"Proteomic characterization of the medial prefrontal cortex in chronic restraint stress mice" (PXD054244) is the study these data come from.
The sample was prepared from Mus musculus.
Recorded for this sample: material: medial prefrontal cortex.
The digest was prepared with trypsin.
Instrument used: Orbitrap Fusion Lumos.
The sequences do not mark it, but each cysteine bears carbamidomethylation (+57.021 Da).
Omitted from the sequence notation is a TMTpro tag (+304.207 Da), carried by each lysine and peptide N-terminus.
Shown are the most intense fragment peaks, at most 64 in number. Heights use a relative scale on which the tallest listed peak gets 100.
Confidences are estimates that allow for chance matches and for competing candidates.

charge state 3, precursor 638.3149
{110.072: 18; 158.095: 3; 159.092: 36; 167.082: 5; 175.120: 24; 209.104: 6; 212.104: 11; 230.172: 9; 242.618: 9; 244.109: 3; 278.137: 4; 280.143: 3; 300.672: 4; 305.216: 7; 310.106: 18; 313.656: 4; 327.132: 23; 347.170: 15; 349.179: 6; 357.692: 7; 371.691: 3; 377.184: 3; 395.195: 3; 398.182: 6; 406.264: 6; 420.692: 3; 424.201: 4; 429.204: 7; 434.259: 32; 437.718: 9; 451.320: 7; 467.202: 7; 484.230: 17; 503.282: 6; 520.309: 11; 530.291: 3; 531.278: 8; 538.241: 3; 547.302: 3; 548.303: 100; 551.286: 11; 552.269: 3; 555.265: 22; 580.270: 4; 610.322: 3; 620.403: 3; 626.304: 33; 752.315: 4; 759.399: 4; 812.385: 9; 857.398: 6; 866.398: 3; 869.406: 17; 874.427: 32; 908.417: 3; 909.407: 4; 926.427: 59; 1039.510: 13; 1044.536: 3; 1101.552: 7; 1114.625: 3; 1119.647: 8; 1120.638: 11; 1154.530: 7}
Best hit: ENPNDLGGWAAHGDR 99%
Mods: only the fixed ones | Chemical formula: C75[13C]7H122N24[15N]2O27 | Precursor error: +4.2 ppm | Matched intensity: 79% | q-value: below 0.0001 | From protein: Reticulon-3 (Rtn3, Q9ES97) | Protein positions: 254-268 | Protein's organism: Mus musculus | Observed mass: 1911.923 Da
Peak labels:
175.120: y(1)
347.170: y(3)
484.230: y(4)
242.618: y(4)^2
555.265: y(5)
278.137: y(5)^2
626.304: y(6)
313.656: y(6)^2
812.385: y(7)
869.406: y(8)
926.427: y(9)
1039.510: y(10)
1154.530: y(11)
434.259: b(1)
548.303: b(2)
759.399: b(4)
874.427: b(5)
1044.536: b(7)
1101.552: b(8)
158.095: y(1)-17
467.202: y(4)-17
538.241: y(5)-17
398.182: y(7)-17^2
908.417: y(9)-18
909.407: y(9)-17
530.291: b(2)-18
531.278: b(2)-17
857.398: b(5)-17
406.264: a(1)
520.309: a(2)
209.104: int AH
212.104: int NP
244.109: int GW
280.143: int AAH
327.132: int PND
110.072: imm H
159.092: imm W
305.216: tag ion